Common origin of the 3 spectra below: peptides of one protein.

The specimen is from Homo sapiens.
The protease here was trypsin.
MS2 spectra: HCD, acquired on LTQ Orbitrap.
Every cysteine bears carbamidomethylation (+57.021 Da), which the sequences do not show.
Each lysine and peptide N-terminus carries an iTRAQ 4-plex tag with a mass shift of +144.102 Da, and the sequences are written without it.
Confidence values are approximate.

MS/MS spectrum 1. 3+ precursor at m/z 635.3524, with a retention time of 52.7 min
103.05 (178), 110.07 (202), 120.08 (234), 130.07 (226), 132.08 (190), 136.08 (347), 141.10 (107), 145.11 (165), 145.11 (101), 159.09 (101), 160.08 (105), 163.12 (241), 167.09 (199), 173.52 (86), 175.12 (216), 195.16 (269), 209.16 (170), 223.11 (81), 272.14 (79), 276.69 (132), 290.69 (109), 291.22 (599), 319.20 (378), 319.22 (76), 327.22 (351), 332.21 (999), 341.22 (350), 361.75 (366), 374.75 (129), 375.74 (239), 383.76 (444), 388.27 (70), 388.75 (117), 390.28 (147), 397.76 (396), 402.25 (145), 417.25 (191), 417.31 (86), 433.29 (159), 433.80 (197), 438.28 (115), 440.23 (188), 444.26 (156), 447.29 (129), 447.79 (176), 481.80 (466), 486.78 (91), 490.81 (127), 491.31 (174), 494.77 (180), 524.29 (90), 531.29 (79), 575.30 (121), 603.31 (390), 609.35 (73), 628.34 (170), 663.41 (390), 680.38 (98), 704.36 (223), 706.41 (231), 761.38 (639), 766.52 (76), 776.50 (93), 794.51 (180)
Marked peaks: imm. Y = 136.08, y1 = 175.12, b1(2+) = 209.16, b2(2+) = 290.69, b3-H2O(2+) = 332.21, b3(2+) = 341.22, b4-H2O(2+) = 388.75, b4(2+) = 397.76, y3 = 417.25, b1 = 417.31, b5-H2O(2+) = 438.28, b5(2+) = 447.29, b6-H2O(2+) = 481.80, b6(2+) = 490.81, y5 = 603.31, b3-H2O = 663.41, y6 = 704.36, y7 = 761.38, a4 = 766.52, b4-H2O = 776.50, b4 = 794.51
Peptide call: KYTLVSYGTGELER
P(correct): 0.99

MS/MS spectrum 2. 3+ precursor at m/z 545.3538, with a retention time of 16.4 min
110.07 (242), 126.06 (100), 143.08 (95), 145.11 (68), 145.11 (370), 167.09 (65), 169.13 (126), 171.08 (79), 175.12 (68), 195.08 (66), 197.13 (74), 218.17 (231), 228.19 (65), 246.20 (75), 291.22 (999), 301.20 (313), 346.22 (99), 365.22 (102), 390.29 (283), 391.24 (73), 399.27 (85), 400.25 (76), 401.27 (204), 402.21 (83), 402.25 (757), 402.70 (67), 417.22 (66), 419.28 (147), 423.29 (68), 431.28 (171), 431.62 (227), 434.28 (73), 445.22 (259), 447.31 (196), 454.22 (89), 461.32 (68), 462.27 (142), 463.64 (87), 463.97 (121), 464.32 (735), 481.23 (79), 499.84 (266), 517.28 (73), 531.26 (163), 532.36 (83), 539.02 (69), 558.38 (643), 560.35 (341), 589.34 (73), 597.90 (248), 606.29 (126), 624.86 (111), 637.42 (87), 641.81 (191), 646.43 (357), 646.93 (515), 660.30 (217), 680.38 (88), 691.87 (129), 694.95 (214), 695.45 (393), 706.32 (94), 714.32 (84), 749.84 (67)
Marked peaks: a1 = 218.17, y1 = 291.22, internal-PPVA = 365.22, y2 = 390.29, internal-PPPV = 391.24, y10(3+) = 431.28, y10(3+) isotope = 431.62, y3 = 461.32, y11(3+) = 463.64, y11(3+) isotope = 463.97, y6(2+) = 464.32, y7(2+) = 499.84, y4 = 558.38, y9(2+) = 597.90, internal-PVAPK = 637.42, y10(2+) = 646.43, y10(2+) isotope = 646.93, y11(2+) = 694.95
Peptide call: TPPPVAPKPAVK
P(correct): 0.90

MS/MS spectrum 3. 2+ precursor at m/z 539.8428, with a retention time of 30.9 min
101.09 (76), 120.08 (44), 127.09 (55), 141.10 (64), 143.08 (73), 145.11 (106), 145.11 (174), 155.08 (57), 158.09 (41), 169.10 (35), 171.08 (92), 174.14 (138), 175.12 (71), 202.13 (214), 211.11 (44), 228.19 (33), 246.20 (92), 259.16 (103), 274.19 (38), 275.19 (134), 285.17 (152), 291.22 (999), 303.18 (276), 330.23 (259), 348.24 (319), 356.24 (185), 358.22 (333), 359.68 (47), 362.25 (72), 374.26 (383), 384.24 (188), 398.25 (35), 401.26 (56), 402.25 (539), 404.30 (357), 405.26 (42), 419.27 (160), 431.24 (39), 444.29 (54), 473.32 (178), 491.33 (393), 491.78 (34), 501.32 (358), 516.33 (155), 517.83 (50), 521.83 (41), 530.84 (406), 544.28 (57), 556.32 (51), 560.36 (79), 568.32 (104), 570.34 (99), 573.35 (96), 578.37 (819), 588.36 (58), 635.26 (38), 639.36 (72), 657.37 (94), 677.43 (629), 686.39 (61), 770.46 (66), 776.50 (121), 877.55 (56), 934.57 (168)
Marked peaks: a1 = 174.14, b1 = 202.13, y1-NH3 = 274.19, a2 = 275.19, b2-H2O = 285.17, y1 = 291.22, b2 = 303.18, a3 = 374.26, b3-H2O = 384.24, b3 = 402.25, y2 = 404.30, y3-H2O = 473.32, y3 = 491.33, b4 = 501.32, parent-H2O(2+) = 530.84, y4-H2O = 560.36, b5-H2O = 570.34, y4 = 578.37, b5 = 588.36, b6-H2O = 657.37, y5 = 677.43, b7-H2O = 770.46, y6 = 776.50, y7 = 877.55
Peptide call: GTVVSSIK
P(correct): 0.90

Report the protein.
Synaptopodin-2 (SYNPO2, Q9UMS6).

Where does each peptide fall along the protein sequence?
KYTLVSYGTGELER (406-419), TPPPVAPKPAVK (755-766), GTVVSSIK (800-807).

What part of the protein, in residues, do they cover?
They cover 34 of 1093 residues (3%).